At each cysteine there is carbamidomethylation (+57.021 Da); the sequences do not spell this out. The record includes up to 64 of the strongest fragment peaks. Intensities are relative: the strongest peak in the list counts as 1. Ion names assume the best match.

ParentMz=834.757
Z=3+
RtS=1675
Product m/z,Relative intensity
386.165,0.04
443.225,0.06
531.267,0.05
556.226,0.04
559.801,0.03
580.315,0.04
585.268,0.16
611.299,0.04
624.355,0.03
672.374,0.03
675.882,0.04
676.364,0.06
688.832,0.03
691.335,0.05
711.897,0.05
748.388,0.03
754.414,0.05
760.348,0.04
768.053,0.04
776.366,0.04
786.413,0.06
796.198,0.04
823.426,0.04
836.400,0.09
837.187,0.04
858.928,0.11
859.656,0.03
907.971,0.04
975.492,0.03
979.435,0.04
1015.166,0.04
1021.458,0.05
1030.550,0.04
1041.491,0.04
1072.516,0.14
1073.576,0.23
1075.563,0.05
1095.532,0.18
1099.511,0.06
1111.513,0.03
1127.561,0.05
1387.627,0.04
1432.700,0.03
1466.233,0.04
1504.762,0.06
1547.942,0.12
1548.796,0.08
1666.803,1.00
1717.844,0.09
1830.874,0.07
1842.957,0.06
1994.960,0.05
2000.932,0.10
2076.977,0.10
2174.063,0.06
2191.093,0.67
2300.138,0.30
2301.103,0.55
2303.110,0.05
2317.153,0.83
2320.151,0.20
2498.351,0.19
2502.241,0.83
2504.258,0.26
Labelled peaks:
y10	1073.58
y14	1504.76
y16++ +PD	858.93
y17 +N	1830.87
y19 +T[Dehydrated]Y	2076.98
y20++ +L	1095.53
b6	672.37
b7 +N	786.41
y21-H2O	2300.14
y21-NH3	2301.10
parent	2502.24
Best candidate: AIQLT[Dehydrated]YNPDESSKPNMIDAATLK (long shot)
Neutral mass: 2501.249 Da

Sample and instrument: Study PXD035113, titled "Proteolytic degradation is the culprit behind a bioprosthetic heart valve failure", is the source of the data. Biological source: Homo sapiens. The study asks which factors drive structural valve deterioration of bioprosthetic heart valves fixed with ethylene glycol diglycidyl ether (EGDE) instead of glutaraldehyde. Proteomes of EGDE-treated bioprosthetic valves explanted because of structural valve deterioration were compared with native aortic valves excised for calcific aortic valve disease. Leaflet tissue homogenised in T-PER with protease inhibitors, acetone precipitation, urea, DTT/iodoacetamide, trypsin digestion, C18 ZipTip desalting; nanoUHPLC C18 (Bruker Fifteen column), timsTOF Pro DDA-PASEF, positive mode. The protein sample was treated with trypsin for digestion.